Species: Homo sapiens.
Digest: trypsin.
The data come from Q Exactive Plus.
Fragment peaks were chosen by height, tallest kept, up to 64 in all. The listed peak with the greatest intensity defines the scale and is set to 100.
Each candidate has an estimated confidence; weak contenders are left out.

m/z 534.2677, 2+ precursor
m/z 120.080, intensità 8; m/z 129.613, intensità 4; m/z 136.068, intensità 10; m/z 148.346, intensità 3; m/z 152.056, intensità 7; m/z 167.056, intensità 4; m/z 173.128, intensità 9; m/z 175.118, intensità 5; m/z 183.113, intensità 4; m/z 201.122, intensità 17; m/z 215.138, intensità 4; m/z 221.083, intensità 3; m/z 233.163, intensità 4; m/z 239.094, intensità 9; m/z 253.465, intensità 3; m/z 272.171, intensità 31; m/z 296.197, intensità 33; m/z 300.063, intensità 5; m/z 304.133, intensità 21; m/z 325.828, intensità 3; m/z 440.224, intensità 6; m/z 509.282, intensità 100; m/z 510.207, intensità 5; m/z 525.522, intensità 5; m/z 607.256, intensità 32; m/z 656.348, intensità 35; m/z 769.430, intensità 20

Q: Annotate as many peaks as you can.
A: 175.118: y1, 272.171: y2, 510.207: y4, 607.256: y5, 304.133: y5^2, 201.122: b2, 509.282: y5-H3PO4, 656.348: y6-H3PO4, 769.430: y7-H3PO4, 183.113: b2-H2O, 296.197: b3-H2O, 173.128: a2, 120.080: imm(F)

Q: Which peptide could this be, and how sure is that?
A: LSLFPAS[+79.9663]PR
Conf.: secure
Could also be: n/a